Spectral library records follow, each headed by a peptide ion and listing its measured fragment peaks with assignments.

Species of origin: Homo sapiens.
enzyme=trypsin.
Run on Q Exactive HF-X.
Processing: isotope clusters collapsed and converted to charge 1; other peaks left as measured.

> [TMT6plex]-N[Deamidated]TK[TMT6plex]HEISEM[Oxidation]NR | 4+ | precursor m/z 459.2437
102.055 4 Imm-E
110.071 13 Imm-H
112.087 2 Imm-R-NH3
115.086 1
158.092 2 y1-NH3
175.119 11 y1
215.139 1
225.043 1
226.118 2
229.129 1
230.170 10 intact tag
237.168 2
239.095 1
248.180 1
315.259 2
322.202 2
336.199 1
342.177 1
343.254 2
345.197 5 b1
370.729 4
372.199 3 y3-CH4SO
376.275 3
386.259 2
399.749 3
401.234 3
406.253 10
409.219 1
414.289 1
430.740 1
443.318 1
471.313 1
472.308 2
473.328 4
500.303 4
501.241 2 y4-CH4SO
530.349 3
540.334 1
546.278 1
558.345 1
559.348 2
576.309 2
588.273 11 y5-CH4SO
620.278 2
638.289 1
643.397 8
652.271 4 y5
673.408 1
701.358 4 y6-CH4SO
726.482 2
730.362 3
760.428 3
761.426 13
775.507 6 a3
803.502 20 b3
830.400 1 y7-CH4SO
899.537 3
912.567 13 a4
917.547 100
940.562 20 b4
1041.610 5 a5
1069.604 15 b5
1312.695 1
1751.945 1
Estimated probability: 99%

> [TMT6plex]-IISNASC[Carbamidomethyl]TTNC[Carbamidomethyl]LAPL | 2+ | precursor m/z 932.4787
101.071 4
110.071 9
120.081 6
133.043 12 Imm-C(cam)
136.076 10
138.055 6
141.102 4
155.082 11
158.136 3
169.097 5
169.134 3
173.150 4
175.119 11
176.160 5
185.092 5
186.153 4
188.160 5
199.108 8
213.539 23
226.119 3
227.103 9
229.155 86 y2
230.096 3
230.170 100 intact tag
246.127 4
248.180 7
258.091 6
275.081 4
285.119 3
300.192 5 y3
301.243 12
315.259 9 a1
323.171 5
329.238 15
343.254 17 b1
364.729 10
376.276 16
408.244 5
433.750 3
456.337 19 b2
477.177 4 C[Carbamidomethyl]TTN internal
504.335 4
543.371 6 b3
580.303 11
657.414 16 b4
680.840 3
700.455 4 a5
728.451 22 b5
776.454 6
797.472 4 b6-H2O
815.482 18 b6
884.504 3
921.554 3
922.559 4
947.518 7 a7
975.516 13 b7
985.550 9
1058.613 7
1076.561 10 b8
1177.604 5 b9
1291.651 6 b10
1423.680 4 a11
1451.683 23 b11
1735.971 3
Estimated probability: 99%

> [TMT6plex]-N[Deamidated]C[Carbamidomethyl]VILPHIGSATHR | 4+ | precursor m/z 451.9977
102.055 9
110.071 63 Imm-H
116.016 17
120.081 7
138.066 4
157.097 8
158.092 6 y1-NH3
162.102 4
166.061 22
167.093 21
175.119 39 y1
199.180 7
207.124 13 PH-CO internal
213.637 6
223.155 28 HI-CO internal
228.134 5
230.170 29 intact tag
235.119 75 PH internal
248.181 6
251.149 19 HI internal
295.151 4 y2-NH3
312.177 7 y2
345.197 48 b1
348.203 13 LPH internal
362.223 31
376.275 28
400.239 5
413.226 5 y3
414.218 15
418.249 5
477.232 15 a2
477.323 15
505.227 100 b2
523.344 8
562.264 5
571.293 5 y5
576.301 31 a3
604.296 51 b3
611.287 4 y6-NH3
628.316 83 y6
660.402 10
675.349 9
689.386 4 a4
700.511 19
717.380 16 b4
717.538 4
724.374 5 y7-NH3
741.399 68 y7
746.384 9
747.441 7
800.575 14
828.570 47
830.464 4 b5
878.458 61 y8
888.442 6
902.482 20
903.563 45
913.659 19
941.653 15
975.510 42 y9
1042.702 8
1070.697 21
1087.656 6
1199.740 5
Estimated probability: 99%

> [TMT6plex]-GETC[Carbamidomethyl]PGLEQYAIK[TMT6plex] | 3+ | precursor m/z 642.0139
102.055 3 Imm-E
110.071 15
120.081 11
133.043 5 Imm-C(cam)
136.076 9 Imm-Y
155.081 3
155.126 3
156.123 3
173.150 8
176.159 5
186.153 5
188.159 4
204.080 6
230.170 60 intact tag
232.075 3
248.181 4
290.113 3
331.217 8
376.275 41 y1
397.208 3
444.301 7
446.245 6
489.360 20 y2
491.249 4
505.315 3
517.281 4 b3
548.324 6
557.385 7
560.396 13 y3
618.402 6
636.368 3
644.418 11
649.317 5 a4
677.311 15 b4
695.392 5
722.324 3
723.462 10 y4
744.486 3
747.444 6
831.386 15 b6
860.527 9
876.994 4
883.543 3
884.987 6
910.478 5
1023.574 6
1026.589 3
1065.598 39
1180.716 32
1307.725 7
1408.771 4
1436.767 14
1479.889 6
1549.847 4
1608.865 5
1614.879 5
1695.955 7
1749.966 6
1766.983 27
1769.993 41
1925.111 100
2047.910 3
2132.994 8
2160.989 3
Estimated probability: 99%